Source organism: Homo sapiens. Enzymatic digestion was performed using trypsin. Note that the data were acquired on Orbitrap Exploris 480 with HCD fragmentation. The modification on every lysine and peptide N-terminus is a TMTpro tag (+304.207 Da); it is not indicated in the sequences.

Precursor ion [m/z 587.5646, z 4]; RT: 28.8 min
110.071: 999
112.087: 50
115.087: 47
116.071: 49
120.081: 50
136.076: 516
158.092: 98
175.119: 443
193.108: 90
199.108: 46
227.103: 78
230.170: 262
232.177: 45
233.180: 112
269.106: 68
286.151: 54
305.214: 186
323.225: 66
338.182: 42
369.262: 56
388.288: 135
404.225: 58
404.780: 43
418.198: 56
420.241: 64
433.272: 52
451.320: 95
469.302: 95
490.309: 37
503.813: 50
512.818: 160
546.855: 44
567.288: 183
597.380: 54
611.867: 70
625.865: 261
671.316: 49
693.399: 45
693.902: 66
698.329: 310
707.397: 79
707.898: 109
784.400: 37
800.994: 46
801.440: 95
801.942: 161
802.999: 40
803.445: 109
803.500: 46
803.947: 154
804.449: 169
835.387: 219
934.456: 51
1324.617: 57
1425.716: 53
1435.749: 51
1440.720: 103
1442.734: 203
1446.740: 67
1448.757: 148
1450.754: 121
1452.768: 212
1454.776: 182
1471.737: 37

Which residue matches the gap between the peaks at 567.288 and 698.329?
The peaks are 131.041 apart, matching methionine (M) with residue mass 131.040.

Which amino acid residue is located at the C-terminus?
Arginine (R).

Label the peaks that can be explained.
175.119 y_1 +R
404.225 y_3 +TQ
567.288 y_4 +Y
698.329 y_5 +M
835.387 y_6 +H
418.198 y_6(2+)
934.456 y_7 +V
369.262 b_1(2+) +K
404.780 b_2(2+) +A
469.302 b_3(2+) +E
512.818 b_4(2+) +S
625.865 b_6(2+) +PE
707.397 b_7(2+) +Y
158.092 y_1-NH3
286.151 y_2-NH3
503.813 b_4-H2O(2+)
199.108 int PE-CO
227.103 int PE
269.106 int HM
110.071 imm H
112.087 imm R-NH3
136.076 imm Y
305.214 tag ion
707.898 b_7(2+) isotope

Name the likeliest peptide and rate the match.
KAESPEYVHMYTQR [99%]

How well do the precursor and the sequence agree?
The calculated m/z comes out at 587.5645, for an error of +0.2 ppm.